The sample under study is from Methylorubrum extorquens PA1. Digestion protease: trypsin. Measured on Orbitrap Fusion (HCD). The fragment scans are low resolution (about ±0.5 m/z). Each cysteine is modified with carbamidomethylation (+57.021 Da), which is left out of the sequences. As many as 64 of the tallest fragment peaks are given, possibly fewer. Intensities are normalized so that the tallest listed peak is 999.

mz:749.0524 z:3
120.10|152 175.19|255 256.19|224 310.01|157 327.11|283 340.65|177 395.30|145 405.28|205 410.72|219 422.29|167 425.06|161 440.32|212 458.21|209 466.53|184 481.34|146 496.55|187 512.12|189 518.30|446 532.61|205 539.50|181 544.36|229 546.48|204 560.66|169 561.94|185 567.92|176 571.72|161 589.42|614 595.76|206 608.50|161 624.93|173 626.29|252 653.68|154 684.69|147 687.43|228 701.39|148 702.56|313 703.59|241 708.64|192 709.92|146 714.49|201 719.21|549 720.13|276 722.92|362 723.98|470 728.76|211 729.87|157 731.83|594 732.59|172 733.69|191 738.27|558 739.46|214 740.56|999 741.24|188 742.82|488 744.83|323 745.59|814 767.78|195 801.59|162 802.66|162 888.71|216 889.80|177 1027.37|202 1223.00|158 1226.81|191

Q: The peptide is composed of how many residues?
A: 22 amino acid residues.

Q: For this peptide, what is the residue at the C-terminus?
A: Arginine, symbol R.

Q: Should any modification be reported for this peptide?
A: No, there is none to report.

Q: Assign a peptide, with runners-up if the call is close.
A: ALAALGEIGDDMSAEVLAITER, probability 0.99

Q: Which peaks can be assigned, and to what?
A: 589.42 is y5, 518.30 is y4, 722.92 is b15²⁺, 702.56 is y6, 327.11 is b4, 175.19 is y1, 626.29 is b7, 256.19 is b3, 440.32 is b5, 405.28 is y3, 422.29 is b5-H2O, 801.59 is y7